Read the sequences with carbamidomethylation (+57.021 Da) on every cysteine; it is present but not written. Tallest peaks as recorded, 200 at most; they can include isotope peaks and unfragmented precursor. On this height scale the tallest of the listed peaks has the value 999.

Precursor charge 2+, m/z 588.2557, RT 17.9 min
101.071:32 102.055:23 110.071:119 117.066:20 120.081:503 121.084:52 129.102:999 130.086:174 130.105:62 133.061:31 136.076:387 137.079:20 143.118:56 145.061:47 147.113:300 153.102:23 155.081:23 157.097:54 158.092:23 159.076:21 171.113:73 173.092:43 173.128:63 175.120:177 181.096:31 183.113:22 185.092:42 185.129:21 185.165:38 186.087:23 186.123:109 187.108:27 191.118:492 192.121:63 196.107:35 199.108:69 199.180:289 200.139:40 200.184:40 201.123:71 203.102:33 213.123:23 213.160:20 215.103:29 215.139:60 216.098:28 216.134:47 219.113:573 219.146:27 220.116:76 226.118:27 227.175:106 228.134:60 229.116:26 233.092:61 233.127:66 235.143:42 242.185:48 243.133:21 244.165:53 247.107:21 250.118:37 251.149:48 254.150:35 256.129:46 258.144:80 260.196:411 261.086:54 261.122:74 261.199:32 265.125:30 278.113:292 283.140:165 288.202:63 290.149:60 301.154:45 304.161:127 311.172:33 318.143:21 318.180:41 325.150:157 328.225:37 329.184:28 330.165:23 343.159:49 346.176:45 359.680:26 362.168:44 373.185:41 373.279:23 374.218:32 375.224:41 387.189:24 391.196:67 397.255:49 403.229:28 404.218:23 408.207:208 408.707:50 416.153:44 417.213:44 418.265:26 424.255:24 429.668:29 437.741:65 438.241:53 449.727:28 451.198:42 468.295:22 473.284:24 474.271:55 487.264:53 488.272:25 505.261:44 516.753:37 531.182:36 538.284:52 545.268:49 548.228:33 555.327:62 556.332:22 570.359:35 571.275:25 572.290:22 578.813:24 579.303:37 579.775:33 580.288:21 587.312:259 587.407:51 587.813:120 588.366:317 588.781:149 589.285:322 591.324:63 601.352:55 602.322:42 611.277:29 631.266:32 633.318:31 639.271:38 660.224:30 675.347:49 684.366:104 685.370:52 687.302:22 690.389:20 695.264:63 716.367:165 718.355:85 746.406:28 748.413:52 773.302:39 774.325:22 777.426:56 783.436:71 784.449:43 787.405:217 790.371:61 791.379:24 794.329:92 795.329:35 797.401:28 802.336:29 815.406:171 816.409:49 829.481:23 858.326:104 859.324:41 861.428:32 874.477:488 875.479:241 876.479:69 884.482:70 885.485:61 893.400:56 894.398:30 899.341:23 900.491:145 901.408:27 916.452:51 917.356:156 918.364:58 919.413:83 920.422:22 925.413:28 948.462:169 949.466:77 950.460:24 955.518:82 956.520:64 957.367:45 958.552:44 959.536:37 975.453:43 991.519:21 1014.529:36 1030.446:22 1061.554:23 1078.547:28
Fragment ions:
m/z 175.120: y1 +R
m/z 304.161: y2 +E
m/z 548.228: y4 +ED
m/z 695.264: y5 +M(+15.99)
m/z 858.326: y6 +Y
m/z 429.668: y6++
m/z 219.113: b2 +AF
m/z 318.180: b3 +V
m/z 158.092: y1-NH3
m/z 631.266: y5-CH4SO
m/z 794.329: y6-CH4SO
m/z 893.400: y7-CH4SO
m/z 191.118: a2
m/z 102.055: imm(E)
m/z 120.081: imm(F)
m/z 136.076: imm(Y)
m/z 121.084: imm(F) isotope
m/z 137.079: imm(Y) isotope
m/z 192.121: a2 isotope
m/z 220.116: b2 isotope
m/z 795.329: y6-CH4SO isotope
m/z 859.324: y6 isotope
m/z 894.398: y7-CH4SO isotope
First choice: AFVYM(+15.99)EDER (confidence 0.50)
Neutral mass: 1174.497 Da

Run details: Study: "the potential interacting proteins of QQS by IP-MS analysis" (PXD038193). organism=Arabidopsis thaliana. Sample conditions: material: anthers; time: flower stage 12-15; genotype: QQS overexpression (35S:QQS-Flag); extract: anti-FLAG immunoprecipitation. Cleavage enzyme: trypsin. The instrument in this experiment was LTQ; ions were fragmented by HCD.